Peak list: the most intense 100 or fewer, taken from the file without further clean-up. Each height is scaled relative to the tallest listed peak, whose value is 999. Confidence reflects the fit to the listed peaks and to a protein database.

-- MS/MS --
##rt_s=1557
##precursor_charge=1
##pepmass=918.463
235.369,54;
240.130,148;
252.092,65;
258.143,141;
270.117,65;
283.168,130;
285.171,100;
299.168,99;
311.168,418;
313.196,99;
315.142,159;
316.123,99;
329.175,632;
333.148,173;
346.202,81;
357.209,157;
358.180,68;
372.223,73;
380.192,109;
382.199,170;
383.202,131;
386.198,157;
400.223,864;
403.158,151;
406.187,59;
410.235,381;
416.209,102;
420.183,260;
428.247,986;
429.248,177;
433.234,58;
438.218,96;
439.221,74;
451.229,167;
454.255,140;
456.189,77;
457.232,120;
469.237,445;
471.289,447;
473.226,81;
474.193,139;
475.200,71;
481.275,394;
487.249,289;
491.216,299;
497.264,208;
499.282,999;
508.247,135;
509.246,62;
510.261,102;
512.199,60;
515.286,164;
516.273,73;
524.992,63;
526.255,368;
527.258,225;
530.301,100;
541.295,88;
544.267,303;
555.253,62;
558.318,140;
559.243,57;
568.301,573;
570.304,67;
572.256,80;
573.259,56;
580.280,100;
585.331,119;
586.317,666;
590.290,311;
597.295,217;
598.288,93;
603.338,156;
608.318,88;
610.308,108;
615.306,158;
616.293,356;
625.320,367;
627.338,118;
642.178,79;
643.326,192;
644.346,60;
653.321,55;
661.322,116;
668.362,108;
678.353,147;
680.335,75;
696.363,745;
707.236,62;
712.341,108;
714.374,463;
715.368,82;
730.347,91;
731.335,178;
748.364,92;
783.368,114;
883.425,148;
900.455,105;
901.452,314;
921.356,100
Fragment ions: b(3) 258.14, b(4)-H2O 311.17, y(2)-H2O 315.14, b(4) 329.18, y(2) 333.15, VSAV internal 357.21, VASQ internal 386.20, b(5)-H2O 410.24, y(3) 420.18, b(5) 428.25, b(5)+i 429.25, a(6) 471.29, y(4)-NH3 474.19, y(4)-NH3+i 475.20, b(6)-H2O 481.28, y(4) 491.22, b(6) 499.28, a(7) 558.32, b(7)-H2O 568.30, b(7) 586.32, y(5) 590.29, y(6)-H2O 643.33, y(6) 661.32, b(8)-H2O 696.36, b(8) 714.37, b(8)+i 715.37, y(7)-H2O 730.35, y(7)-NH3 731.34, y(7) 748.36, precursor-H2O 900.46, precursor-NH3 901.45
Hits:
#1 AVSAVASQW (99%)
Mods: none; Calculated mass: 917.4607 Da; Cleavages seen: 7 of 8; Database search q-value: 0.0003; Precursor neutral mass: 917.456 Da; Stretches of unproven order: A1-V2

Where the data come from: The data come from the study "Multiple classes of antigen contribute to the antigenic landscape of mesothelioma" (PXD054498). The origin of the sample is Homo sapiens. Sample details: material: pleural effusion cells; clinical group: epithelioid malignant pleural mesothelioma; extract: HLA class I peptides (W6/32 immunoprecipitation). Digestion: none; peptides measured without protease treatment. The peptides were measured on Bruker Daltonics timsTOF series.